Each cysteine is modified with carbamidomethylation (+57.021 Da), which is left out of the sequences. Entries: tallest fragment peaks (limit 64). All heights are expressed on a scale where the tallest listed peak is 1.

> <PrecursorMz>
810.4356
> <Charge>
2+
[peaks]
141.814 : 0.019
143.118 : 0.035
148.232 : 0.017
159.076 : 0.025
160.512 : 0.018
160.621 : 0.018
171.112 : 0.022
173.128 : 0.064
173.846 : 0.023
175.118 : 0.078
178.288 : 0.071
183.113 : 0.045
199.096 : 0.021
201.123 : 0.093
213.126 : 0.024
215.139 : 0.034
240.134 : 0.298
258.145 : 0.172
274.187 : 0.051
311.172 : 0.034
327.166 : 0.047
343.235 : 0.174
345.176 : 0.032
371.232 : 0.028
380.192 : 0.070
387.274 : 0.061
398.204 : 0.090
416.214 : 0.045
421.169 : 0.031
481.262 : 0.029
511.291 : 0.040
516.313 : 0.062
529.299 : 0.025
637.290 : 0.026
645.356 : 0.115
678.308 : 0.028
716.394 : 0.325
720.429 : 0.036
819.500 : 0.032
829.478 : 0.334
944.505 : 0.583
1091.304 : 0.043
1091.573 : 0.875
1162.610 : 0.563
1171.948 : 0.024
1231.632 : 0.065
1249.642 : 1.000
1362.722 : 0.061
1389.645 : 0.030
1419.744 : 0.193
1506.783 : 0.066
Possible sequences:
- LSGLSAFDIAEELVR [near certain, 99%]
Mods: none; Molecular formula: C72H118N18O24; Calculated monoisotopic mass: 1618.8566 Da; Share of listed intensity explained: 88%; Bonds covered: 14 of 14; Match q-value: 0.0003; Order taken from the database: none
Identified fragments: 143.12 -> internal GL-CO; 159.08 -> internal SA; 171.11 -> internal GL; 173.13 -> a2; 175.12 -> y1; 183.11 -> b2-H2O; 201.12 -> b2; 240.13 -> b3-H2O; 258.15 -> b3; 274.19 -> y2; 343.24 -> a4; 345.18 -> internal SGLS; 371.23 -> b4; 387.27 -> y3; 421.17 -> internal SAFD; 511.29 -> b6-H2O; 516.31 -> y4; 529.30 -> b6; 645.36 -> y5; 716.39 -> y6; 829.48 -> y7; 944.51 -> y8; 1091.57 -> y9; 1162.61 -> y10; 1231.63 -> y11-H2O; 1249.64 -> y11; 1362.72 -> y12; 1419.74 -> y13; 1506.78 -> y14

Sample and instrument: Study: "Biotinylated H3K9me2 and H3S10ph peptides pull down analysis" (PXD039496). Organism(s): Mus musculus. Recorded for this sample: strain: EGFP-SSC cell line; material: spermatogonial stem cell lysate; treatment: H3S10ph peptide bait; time: 48 h differentiation co-culture; extract: biotin-streptavidin peptide pull-down, on-bead digest. Proteins were digested with trypsin. Measurements were performed with Orbitrap Fusion Lumos as the instrument. The peak lists were processed by MaxQuant, which moves fragments of known charge to their 1+ m/z.